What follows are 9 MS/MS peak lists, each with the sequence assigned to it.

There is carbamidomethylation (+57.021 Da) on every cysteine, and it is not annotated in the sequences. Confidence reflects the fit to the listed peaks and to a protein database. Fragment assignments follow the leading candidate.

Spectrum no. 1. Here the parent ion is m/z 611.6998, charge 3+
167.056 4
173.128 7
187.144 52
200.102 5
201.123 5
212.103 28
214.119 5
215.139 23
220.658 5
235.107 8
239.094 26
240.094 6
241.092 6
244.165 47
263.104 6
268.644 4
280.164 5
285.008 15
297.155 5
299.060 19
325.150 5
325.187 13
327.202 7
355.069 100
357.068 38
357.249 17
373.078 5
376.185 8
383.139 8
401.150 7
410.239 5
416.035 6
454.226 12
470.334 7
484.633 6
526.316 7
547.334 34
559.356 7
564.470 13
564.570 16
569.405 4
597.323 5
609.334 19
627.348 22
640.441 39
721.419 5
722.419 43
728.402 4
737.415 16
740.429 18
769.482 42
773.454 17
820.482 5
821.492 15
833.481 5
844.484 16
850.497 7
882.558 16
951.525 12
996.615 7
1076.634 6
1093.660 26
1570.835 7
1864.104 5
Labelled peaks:
- y(2) +PK, 244.165
- y(3) +L, 357.249
- y(4) +L, 470.334
- y(5) +V, 569.405
- y(6) +A, 640.441
- y(7) +Q[Deamidated], 769.482
- y(8) +I, 882.558
- y(9) +N, 996.615
- y(10) +P, 1093.660
- y(10) 2+, 547.334
- b(2) +TI, 215.139
- b(7), 627.348
- b(8) +L, 740.429
- b(10) +PN, 951.525
- y(10)-NH3, 1076.634
- b(5)-NH3, 454.226
- b(7)-H2O, 609.334
- b(8)-H2O, 722.419
- a(2), 187.144
- int(AQ), 200.102
- int(PN), 212.103
- int(GGV), 214.119
- int(LPN), 325.187
- int(GGVL), 327.202
Sequence: TIAQGGVLPNIQ[Deamidated]AVLLPK (99%)
Intensity explained: 53%

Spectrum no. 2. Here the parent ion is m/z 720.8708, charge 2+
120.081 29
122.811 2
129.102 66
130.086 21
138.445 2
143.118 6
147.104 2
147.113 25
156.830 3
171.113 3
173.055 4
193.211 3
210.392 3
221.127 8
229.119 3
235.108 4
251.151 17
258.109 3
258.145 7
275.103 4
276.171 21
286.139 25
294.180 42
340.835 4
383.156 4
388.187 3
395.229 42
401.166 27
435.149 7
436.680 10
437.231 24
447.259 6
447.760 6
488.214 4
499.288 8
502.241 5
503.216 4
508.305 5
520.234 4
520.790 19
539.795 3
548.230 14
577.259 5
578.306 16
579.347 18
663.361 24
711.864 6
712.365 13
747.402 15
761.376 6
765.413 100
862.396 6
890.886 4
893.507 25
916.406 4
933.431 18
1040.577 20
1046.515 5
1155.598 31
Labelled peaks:
- y(1) +K, 147.113
- y(2) +F, 294.180
- y(3) +T, 395.229
- y(5) +AI, 579.347
- y(7) +GE, 765.413
- y(8) +K, 893.507
- y(8) 2+, 447.259
- y(9) +F, 1040.577
- y(9) 2+, 520.790
- y(10) +D, 1155.598
- y(10) 2+, 578.306
- y(12) 2+ +GI, 663.361
- b(2) +N[Deamidated]G, 173.055
- b(3) +I, 286.139
- b(4) +D, 401.166
- b(5) +F, 548.230
- b(8) +KGE, 862.396
- b(9) +A, 933.431
- b(10) +I, 1046.515
- y(1)-H2O, 129.102
- y(1)-NH3, 130.086
- y(2)-H2O, 276.171
- y(7)-H2O, 747.402
- b(4)-H2O, 383.156
- b(9)-NH3, 916.406
- a(3), 258.145
- parent-H2O 2+, 711.864
- parent-NH3 2+, 712.365
- int(GI-CO), 143.118
- int(GI), 171.113
- int(ID), 229.119
- int(GEA), 258.109
- immonium F, 120.081
- y(8) 2+ isotope, 447.760
Sequence: N[Deamidated]GIDFKGEAITFK (99%)
Intensity explained: 82%
Protein: Ceramide transfer protein (CERT1, Q9Y5P4)

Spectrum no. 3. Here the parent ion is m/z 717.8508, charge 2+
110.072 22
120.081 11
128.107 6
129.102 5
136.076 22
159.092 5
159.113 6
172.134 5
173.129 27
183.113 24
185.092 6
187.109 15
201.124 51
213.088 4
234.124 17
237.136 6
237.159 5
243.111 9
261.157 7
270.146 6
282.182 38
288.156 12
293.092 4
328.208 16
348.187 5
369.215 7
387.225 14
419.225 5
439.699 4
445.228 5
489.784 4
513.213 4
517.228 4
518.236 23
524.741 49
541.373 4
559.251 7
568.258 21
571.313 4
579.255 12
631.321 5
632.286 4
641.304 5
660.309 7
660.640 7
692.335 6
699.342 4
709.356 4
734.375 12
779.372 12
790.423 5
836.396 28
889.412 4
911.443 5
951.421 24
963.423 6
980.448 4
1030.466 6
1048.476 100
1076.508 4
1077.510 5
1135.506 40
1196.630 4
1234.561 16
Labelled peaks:
- y(3) +GGK, 261.157
- y(4) +S, 348.187
- y(5) +A, 419.225
- y(6) +C, 579.255
- y(7) +L, 692.335
- y(8) +S, 779.372
- y(9) +G, 836.396
- y(10) +D, 951.421
- y(11) +P, 1048.476
- y(11) 2+, 524.741
- y(12) +S, 1135.506
- y(12) 2+, 568.258
- y(13) +V, 1234.561
- b(2) +VT, 201.124
- b(4) +VS, 387.225
- y(1)-H2O, 129.102
- y(2)-NH3, 187.109
- y(11)-H2O, 1030.466
- y(12)-H2O 2+, 559.251
- b(2)-H2O, 183.113
- b(3)-H2O, 282.182
- b(4)-H2O, 369.215
- a(2), 173.129
- int(SP), 185.092
- int(PD), 213.088
- int(TVS-H2O), 270.146
- int(TVS), 288.156
Sequence: VTVSPDGSLCASGGK (99%)
Intensity explained: 67%
Protein: Small ribosomal subunit protein RACK1 (RACK1, P63244)

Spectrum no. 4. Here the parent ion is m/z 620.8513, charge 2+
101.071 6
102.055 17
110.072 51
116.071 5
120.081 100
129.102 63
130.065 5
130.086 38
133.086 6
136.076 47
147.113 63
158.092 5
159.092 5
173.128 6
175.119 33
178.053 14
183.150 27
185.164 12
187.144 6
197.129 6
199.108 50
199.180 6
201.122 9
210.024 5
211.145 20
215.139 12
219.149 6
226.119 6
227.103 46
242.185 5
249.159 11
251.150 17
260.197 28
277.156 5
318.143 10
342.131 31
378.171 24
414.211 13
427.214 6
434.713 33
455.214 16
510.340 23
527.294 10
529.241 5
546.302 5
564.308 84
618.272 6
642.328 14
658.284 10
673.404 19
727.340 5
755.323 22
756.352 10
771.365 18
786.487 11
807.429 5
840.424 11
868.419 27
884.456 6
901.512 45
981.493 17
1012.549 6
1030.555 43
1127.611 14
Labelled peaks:
- y(1) +K, 147.113
- y(2) +I, 260.197
- y(4) +HL, 510.340
- y(5) +Y, 673.404
- y(6) +L, 786.487
- y(7) +D, 901.512
- y(8) +E, 1030.555
- y(9) +P, 1127.611
- y(9) 2+, 564.308
- b(2) +LP, 211.145
- b(4) +ED, 455.214
- b(7) +LYH, 868.419
- b(7) 2+, 434.713
- y(1)-H2O, 129.102
- y(1)-NH3, 130.086
- y(2)-H2O, 242.185
- y(8)-H2O, 1012.549
- a(2), 183.150
- a(7), 840.424
- int(PE-CO), 199.108
- int(PE), 227.103
- int(LY-CO), 249.159
- int(HL), 251.150
- int(LY), 277.156
- int(PED), 342.131
- int(LYH), 414.211
- int(LYHL), 527.294
- int(DLYH), 529.241
- immonium E, 102.055
- immonium H, 110.072
- immonium Y, 136.076
Sequence: LPEDLYHLIK (99%)
Intensity explained: 68%
Protein: Small ribosomal subunit protein uS15 (RPS13, P62277)

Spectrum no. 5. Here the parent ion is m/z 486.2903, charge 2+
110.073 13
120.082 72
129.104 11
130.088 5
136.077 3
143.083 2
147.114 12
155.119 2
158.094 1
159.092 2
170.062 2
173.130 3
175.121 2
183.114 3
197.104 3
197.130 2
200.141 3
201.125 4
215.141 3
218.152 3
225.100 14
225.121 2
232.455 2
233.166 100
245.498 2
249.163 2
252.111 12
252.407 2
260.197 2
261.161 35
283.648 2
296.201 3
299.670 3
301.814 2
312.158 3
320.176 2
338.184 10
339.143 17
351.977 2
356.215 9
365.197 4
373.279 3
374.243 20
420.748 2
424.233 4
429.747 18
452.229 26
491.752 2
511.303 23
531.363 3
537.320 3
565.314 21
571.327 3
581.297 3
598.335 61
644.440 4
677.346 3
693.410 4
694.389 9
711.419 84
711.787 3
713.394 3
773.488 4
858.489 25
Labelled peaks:
- y(1) +K, 147.114
- y(2) +L, 260.197
- y(4) +HN, 511.303
- y(6) +LS, 711.419
- y(6) 2+, 356.215
- y(7) +F, 858.489
- y(7) 2+, 429.747
- b(2) +LF, 261.161
- b(3) +L, 374.243
- b(5) +SH, 598.335
- b(5) 2+, 299.670
- y(1)-H2O, 129.104
- y(1)-NH3, 130.088
- y(5)-NH3, 581.297
- y(6)-H2O, 693.410
- y(6)-NH3, 694.389
- y(7)-H2O 2+, 420.748
- a(2), 233.166
- int(LS-CO), 173.130
- int(LS-H2O), 183.114
- int(SH-CO), 197.104
- int(LS), 201.125
- int(SH), 225.100
- int(HN), 252.111
- int(LSH-H2O), 320.176
- int(LSH), 338.184
- int(SHN), 339.143
- int(HNL), 365.197
- int(LSHN), 452.229
- immonium H, 110.073
- immonium F, 120.082
Sequence: LFLSHNLK (99%)
Intensity explained: 86%
Protein: Kallistatin (SERPINA4, P29622)

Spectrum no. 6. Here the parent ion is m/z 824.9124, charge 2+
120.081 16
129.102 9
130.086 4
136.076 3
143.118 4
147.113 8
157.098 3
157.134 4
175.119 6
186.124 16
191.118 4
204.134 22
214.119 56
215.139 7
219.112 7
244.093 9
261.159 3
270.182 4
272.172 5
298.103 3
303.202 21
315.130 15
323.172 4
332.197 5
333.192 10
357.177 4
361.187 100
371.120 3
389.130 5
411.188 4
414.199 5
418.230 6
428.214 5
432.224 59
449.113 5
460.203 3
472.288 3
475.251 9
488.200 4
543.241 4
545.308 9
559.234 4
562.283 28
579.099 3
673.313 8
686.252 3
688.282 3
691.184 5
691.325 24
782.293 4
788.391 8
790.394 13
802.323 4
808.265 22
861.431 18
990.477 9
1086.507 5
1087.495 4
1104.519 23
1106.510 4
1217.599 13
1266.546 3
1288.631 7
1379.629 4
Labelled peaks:
- y(1) +K, 147.113
- y(2) +G, 204.134
- y(3) +V, 303.202
- y(4) +D, 418.230
- y(5) +G, 475.251
- y(6) +S, 562.283
- y(7) +E, 691.325
- y(8) +V, 790.394
- y(9) +A, 861.431
- y(10) +E, 990.477
- y(11) +N, 1104.519
- y(12) +I, 1217.599
- y(13) +A, 1288.631
- b(2) +[Carbamyl]-GI, 214.119
- b(3) +F, 361.187
- b(4) +A, 432.224
- b(5) +I, 545.308
- b(7) +NE, 788.391
- y(1)-H2O, 129.102
- y(1)-NH3, 130.086
- y(7)-H2O, 673.313
- y(11)-H2O, 1086.507
- y(11)-NH3, 1087.495
- a(2), 186.124
- a(3), 333.192
- int(VG), 157.098
- int(FA-CO), 191.118
- int(FA), 219.112
- int(NE), 244.093
- int(IF), 261.159
- int(NEA), 315.130
- int(IFA), 332.197
- int(INE), 357.177
- int(ESGD), 389.130
- int(NEAV), 414.199
- int(AINE), 428.214
- immonium F, 120.081
Sequence: [Carbamyl]-GIFAINEAVESGDVGK (99%)
Intensity explained: 82%
Protein: Ras GTPase-activating-like protein IQGAP1 (IQGAP1, P46940)

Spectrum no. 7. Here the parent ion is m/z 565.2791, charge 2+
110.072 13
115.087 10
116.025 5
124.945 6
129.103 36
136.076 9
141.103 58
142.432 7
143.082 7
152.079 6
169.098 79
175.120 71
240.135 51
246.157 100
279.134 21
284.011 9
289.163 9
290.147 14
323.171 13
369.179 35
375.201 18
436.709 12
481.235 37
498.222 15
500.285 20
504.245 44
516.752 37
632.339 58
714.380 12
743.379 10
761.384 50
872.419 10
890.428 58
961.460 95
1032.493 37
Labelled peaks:
- y(1) +R, 175.120
- y(2) +A, 246.157
- y(3) +E, 375.201
- y(4) +E, 504.245
- y(5) +K, 632.339
- y(6) +E, 761.384
- y(7) +E, 890.428
- y(8) +A, 961.460
- y(8) 2+, 481.235
- y(9) +A, 1032.493
- y(9) 2+, 516.752
- b(2) +PA, 169.098
- b(3) +A, 240.135
- b(4) +E, 369.179
- b(5) +E, 498.222
- y(6)-H2O, 743.379
- y(7)-H2O, 872.419
- y(7)-H2O 2+, 436.709
- a(2), 141.103
- int(AA-CO), 115.087
- int(AA), 143.082
Sequence: PAAEEKEEAR (99%)
Intensity explained: 83%
Protein: Large neutral amino acids transporter small subunit 1 (SLC7A5, Q01650)

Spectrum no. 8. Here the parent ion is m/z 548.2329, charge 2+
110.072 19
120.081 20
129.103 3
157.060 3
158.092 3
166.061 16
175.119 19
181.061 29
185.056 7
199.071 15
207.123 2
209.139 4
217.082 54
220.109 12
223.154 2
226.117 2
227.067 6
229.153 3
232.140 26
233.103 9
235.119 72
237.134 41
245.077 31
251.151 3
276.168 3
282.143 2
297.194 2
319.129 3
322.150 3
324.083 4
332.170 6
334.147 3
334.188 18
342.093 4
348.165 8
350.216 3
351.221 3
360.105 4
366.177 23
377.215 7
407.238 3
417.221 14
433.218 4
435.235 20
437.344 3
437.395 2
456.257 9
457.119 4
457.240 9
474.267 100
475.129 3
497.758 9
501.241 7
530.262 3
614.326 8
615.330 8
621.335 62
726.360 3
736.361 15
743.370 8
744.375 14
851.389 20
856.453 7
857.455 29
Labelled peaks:
- y(1) +R, 175.119
- y(2) +T, 276.168
- y(3) +T, 377.215
- y(4) +P, 474.267
- y(5) +F, 621.335
- y(6) +D, 736.361
- y(7) +D, 851.389
- b(2) +DE, 245.077
- b(3) +D, 360.105
- b(4) +D, 475.129
- y(1)-NH3, 158.092
- y(4)-H2O, 456.257
- y(4)-NH3, 457.240
- b(2)-H2O, 227.067
- b(3)-H2O, 342.093
- b(4)-H2O, 457.119
- a(2), 217.082
- immonium F, 120.081
Sequence: DEDDFPTTR (99%)
Intensity explained: 43%
Protein: Ceramide transfer protein (CERT1, Q9Y5P4)

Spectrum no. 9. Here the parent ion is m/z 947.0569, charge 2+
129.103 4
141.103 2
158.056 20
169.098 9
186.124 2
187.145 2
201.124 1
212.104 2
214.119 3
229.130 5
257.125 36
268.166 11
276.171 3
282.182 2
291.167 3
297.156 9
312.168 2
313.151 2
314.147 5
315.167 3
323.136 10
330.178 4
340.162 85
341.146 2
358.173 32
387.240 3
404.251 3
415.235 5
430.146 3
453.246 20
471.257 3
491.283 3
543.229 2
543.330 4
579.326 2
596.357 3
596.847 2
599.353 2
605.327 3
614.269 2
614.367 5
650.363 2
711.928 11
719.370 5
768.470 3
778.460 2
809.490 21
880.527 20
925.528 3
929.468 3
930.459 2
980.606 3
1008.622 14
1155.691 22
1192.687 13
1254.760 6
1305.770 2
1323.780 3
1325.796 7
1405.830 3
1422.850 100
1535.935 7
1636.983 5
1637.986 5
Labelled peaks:
- y(5), 599.353
- y(7) +PI, 809.490
- y(8) +A, 880.527
- y(9) +K, 1008.622
- y(10) +F, 1155.691
- y(11) +V, 1254.760
- y(12) +A, 1325.796
- y(13) +P, 1422.850
- y(13) 2+, 711.928
- y(14) +L, 1535.935
- y(14) 2+, 768.470
- y(15) +T, 1636.983
- b(1) +[Carbamyl]-N, 158.056
- b(2) +V, 257.125
- b(3) +T, 358.173
- b(4) +L, 471.257
- y(13)-NH3, 1405.830
- b(3)-H2O, 340.162
- b(3)-NH3, 341.146
- b(4)-H2O, 453.246
- a(2), 229.130
- a(3), 330.178
- int(PA-CO), 141.103
- int(PA), 169.098
- int(VT), 201.124
- int(PAV), 268.166
- int(FK), 276.171
- int(LPA), 282.182
- int(PAVF), 415.235
- int(PAVFK), 543.330
- int(PIRPD), 579.326
- int(PAVFKA), 614.367
- y(15) isotope, 1637.986
Sequence: [Carbamyl]-NVTLPAVFKAPIRPDIV (99%)
Intensity explained: 82%
Protein: Large ribosomal subunit protein uL4 (RPL4, P36578)

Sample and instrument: Species sampled: Homo sapiens. The technique used to fragment the peptides was HCD.